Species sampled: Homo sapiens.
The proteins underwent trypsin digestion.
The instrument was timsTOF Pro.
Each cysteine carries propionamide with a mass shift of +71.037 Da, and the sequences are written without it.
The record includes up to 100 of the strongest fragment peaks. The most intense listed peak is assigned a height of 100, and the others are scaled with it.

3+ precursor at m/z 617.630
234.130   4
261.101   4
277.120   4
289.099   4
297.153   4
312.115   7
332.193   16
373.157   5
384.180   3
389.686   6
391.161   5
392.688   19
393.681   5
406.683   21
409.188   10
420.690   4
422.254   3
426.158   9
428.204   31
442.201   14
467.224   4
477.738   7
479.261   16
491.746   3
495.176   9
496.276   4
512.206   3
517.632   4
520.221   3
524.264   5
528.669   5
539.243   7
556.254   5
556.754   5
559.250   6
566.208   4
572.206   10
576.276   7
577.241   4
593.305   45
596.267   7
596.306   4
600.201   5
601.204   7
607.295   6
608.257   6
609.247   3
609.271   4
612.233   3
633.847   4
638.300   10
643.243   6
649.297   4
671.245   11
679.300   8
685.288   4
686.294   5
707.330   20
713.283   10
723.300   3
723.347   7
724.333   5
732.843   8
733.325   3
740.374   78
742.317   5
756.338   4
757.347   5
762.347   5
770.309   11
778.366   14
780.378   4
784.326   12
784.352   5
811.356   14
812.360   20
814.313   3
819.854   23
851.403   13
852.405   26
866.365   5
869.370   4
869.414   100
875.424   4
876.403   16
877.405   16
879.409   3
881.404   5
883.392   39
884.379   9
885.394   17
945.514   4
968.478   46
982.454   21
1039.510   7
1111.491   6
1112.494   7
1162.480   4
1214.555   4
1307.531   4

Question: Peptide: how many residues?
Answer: 15 residues.

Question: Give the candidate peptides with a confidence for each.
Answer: VLCHNCAVEFNFGQK
Probability correct: 99%
Could also be: none

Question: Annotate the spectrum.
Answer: y3 (332.193); y4 (479.261); y5 (593.305); y5^2 (297.153); y6 (740.374); y7 (869.414); y8 (968.478); y9 (1039.510); y10^2 (607.295); y12^2 (732.843); y13^2 (819.854); y14^2 (876.403); b4 (524.264); b5 (638.300); b6 (812.360); b6^2 (406.683); b7 (883.392); b7^2 (442.201); b8 (982.454); b9 (1111.491); b9^2 (556.254); y5-NH3 (576.276); y6-NH3 (723.347); y7-H2O (851.403); y7-NH3 (852.405); y12-NH3^2 (724.333); y13-NH3^2 (811.356); b7-NH3 (866.365); internal NC-CO (261.101); internal EF (277.120); internal NC (289.099); internal CH (312.115); internal EFN (391.161); internal FNF (409.188); internal CHN (426.158); internal LCHN (539.243); internal CHNC (600.201); b9^2+i (556.754); b9+i (1112.494)

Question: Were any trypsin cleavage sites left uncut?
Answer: None were missed.